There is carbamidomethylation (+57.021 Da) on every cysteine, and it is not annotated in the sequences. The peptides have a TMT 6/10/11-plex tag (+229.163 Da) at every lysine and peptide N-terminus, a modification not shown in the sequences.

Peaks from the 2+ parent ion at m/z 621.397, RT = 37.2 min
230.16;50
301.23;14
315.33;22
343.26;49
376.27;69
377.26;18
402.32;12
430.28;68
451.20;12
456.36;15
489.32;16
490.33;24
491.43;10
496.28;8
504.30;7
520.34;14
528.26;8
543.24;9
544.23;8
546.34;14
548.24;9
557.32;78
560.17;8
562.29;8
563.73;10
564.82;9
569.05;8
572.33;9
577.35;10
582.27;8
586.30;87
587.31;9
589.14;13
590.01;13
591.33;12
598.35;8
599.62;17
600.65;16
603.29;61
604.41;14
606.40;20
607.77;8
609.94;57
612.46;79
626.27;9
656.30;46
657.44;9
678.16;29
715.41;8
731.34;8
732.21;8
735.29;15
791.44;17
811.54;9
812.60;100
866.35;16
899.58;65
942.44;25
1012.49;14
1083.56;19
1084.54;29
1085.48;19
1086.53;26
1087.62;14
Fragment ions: 376.27 is y1; 489.32 is y2; 586.30 is y3; 715.41 is y4; 812.60 is y5; 899.58 is y6; 343.26 is b1; 430.28 is b2; 656.30 is b4; 866.35 is b6; 735.29 is b5-H2O; 315.33 is a1; 402.32 is a2; 612.46 is precursor-H2O^2; 377.26 is y1 M+1; 587.31 is y3 M+1; 657.44 is b4 M+1
Sequence: LSPEPLK - 0.99
Chemical formula: C52[13C]8H102N10[15N]2O15
Calculated mass: 1240.7797 Da
Backbone bonds with an ion: 6 of 6
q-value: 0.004
From protein: F-actin-uncapping protein LRRC16A (CARMIL1, Q5VZK9)
Protein positions: 436-442
Order not fixed by the main ion series: none

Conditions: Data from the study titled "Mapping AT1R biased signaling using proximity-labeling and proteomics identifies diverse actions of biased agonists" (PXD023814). Sample organism: Homo sapiens. Recorded for this sample: material: cells (streptavidin-enriched proximity-labeled proteins); genotype: doxycycline-inducible AT1R-APEX overexpression; extract: biotin-streptavidin enrichment; method: TMT multiplexed labeling, Orbitrap. The digest was prepared with trypsin. Ion dissociation was performed by CID. Fragment masses are of low resolution, good to about 0.5 m/z.